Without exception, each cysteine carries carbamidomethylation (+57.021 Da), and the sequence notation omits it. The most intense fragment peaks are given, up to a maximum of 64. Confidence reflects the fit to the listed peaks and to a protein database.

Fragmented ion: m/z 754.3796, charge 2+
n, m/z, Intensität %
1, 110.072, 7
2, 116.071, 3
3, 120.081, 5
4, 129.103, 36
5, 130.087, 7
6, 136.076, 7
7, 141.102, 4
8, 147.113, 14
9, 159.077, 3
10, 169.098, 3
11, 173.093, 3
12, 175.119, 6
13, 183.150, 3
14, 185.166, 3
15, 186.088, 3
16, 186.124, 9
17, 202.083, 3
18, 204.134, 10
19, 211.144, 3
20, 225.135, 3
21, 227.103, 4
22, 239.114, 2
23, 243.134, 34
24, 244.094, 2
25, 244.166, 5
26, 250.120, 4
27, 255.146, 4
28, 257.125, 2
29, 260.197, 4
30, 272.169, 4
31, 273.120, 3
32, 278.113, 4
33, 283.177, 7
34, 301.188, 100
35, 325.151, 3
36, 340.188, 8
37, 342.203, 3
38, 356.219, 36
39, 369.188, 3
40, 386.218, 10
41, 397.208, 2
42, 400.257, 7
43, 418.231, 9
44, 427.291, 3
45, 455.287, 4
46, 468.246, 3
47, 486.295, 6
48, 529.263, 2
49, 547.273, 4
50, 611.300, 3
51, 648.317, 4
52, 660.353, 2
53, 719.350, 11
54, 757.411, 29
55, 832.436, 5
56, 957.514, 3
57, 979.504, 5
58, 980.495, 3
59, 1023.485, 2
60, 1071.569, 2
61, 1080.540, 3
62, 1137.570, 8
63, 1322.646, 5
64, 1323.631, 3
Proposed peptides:
  GKGQGTFIAFDNPR	highly likely
Mods: none | Calculated mass: 1506.7579 Da | Share of listed intensity explained: 18% | Protein match: 4-aminobutyrate aminotransferase (NCU08998, U9W589) | Organism: Neurospora crassa | Precursor neutral mass: 1506.745 Da
Interpreted peaks: 175.119 is y1, 272.169 is y2, 386.218 is y3, 648.317 is y5, 719.350 is y6, 832.436 is y7, 979.504 is y8, 1080.540 is y9, 1137.570 is y10, 1322.646 is y12, 186.124 is b2, 529.263 is b6, 255.146 is y2-NH3, 369.188 is y3-NH3, 169.098 is b2-NH3, 225.135 is b3-H2O, 120.081 is imm(F)

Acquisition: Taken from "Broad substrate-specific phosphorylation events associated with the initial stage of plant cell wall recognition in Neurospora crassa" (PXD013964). Material from Neurospora crassa was analysed. Recorded for this sample: strain: FGSC 2489; genotype: wild type; medium: Vogel's salts, pre-grown on 2% sucrose; treatment: cellobiose; dose: 0.5%; time: 2 minute. Protease for the digest: trypsin. Acquisition was done on Q Exactive.